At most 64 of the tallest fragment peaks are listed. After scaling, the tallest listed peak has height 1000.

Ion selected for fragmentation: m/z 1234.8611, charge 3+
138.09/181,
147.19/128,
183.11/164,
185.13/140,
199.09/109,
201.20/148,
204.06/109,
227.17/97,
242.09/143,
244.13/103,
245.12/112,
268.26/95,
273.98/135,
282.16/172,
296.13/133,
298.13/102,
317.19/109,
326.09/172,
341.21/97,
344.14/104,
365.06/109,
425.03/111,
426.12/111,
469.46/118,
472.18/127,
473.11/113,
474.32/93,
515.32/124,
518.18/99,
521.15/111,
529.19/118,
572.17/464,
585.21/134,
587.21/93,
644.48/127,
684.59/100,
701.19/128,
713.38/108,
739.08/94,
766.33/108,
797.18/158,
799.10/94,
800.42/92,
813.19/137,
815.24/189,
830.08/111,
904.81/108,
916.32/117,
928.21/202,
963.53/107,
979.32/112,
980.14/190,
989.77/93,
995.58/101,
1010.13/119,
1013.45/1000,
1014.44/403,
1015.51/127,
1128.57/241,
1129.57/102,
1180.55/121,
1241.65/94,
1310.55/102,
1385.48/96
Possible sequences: unidentified
Measured neutral mass: 3701.561 Da

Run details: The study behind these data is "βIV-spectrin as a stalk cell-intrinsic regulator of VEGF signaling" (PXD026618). The sample is from Mus musculus. Experimental condition: material: endothelial cells; extract: phosphopeptide enrichment, TiO2. Measured on Orbitrap Fusion Lumos. Expect fragment mass errors of up to 0.5 m/z.